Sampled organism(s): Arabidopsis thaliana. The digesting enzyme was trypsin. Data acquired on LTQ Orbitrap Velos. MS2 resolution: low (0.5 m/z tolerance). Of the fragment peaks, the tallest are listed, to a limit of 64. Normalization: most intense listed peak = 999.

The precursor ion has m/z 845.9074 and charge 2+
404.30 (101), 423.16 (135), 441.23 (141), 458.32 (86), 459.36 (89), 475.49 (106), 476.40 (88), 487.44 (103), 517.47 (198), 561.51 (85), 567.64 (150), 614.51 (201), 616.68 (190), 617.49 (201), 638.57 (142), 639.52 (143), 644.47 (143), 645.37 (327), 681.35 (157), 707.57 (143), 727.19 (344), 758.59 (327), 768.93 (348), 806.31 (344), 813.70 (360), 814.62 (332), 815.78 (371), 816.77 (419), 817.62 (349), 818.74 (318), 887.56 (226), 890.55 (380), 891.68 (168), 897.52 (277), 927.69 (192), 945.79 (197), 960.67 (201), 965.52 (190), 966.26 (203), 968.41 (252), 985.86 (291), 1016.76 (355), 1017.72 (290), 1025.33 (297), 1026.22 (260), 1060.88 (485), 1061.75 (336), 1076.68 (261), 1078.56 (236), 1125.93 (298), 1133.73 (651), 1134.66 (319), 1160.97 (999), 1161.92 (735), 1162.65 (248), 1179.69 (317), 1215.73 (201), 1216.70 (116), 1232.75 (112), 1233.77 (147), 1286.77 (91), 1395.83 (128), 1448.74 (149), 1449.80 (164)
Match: [Acetyl]-LSSEVGWNHYDTIK
Confidence in the match: 0.80
Alternative assignments: anything else (0.20)
Observed mass: 1689.800 Da
Identified fragments: y5 (639.52), y7 (890.55), y8 (1076.68), y9 (1133.73), y10 (1232.75), y11^2 (681.35), y12 (1448.74), b4 (459.36), y4-H2O (458.32), b4-H2O (441.23), b8-H2O (897.52), b10 or y10-NH3 (1215.73), y7+i (891.68), y9+i (1134.66), y12+i (1449.80)